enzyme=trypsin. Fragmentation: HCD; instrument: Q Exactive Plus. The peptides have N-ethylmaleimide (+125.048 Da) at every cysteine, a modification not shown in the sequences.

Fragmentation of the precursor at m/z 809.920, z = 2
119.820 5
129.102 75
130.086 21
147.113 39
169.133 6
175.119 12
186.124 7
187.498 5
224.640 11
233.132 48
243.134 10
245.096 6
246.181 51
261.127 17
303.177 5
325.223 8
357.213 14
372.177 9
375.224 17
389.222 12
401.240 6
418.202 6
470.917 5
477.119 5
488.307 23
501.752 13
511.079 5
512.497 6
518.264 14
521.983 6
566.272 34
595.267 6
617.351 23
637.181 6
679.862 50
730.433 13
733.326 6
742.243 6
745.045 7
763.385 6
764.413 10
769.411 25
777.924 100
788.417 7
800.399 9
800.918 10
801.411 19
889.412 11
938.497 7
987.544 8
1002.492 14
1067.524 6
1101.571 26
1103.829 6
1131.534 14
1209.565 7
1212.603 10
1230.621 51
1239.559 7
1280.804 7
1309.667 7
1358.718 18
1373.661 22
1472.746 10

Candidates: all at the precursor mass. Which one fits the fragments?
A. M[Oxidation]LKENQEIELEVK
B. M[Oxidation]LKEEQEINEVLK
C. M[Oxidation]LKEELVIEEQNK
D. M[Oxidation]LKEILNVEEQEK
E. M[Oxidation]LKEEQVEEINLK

Final answer: A, M[Oxidation]LKENQEIELEVK. Ion matches (b and y): 20 for A, 12 for B, 9 for C, 9 for D and 9 for E.

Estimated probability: 0.99
Ion assignments: 129.102 y1-18, 130.086 y1-17, 147.113 y1, 233.132 a2, 243.134 internal-EI, 246.181 y2, 261.127 b2, 325.223 b3-64, 357.213 y3-18, 372.177 b6-17(2+), 375.224 y3, 389.222 b3, 488.307 y4, 501.752 b8(2+), 518.264 b4, 566.272 b9(2+), 617.351 y5, 679.862 y11(2+), 730.433 y6, 777.924 precursor-64(2+), 800.918 precursor-18(2+), 801.411 precursor-17(2+), 889.412 b7, 938.497 b8-64, 987.544 y8, 1002.492 b8, 1101.571 y9, 1131.534 b9, 1212.603 y10-18, 1230.621 y10, 1309.667 b11-64, 1358.718 y11, 1373.661 b11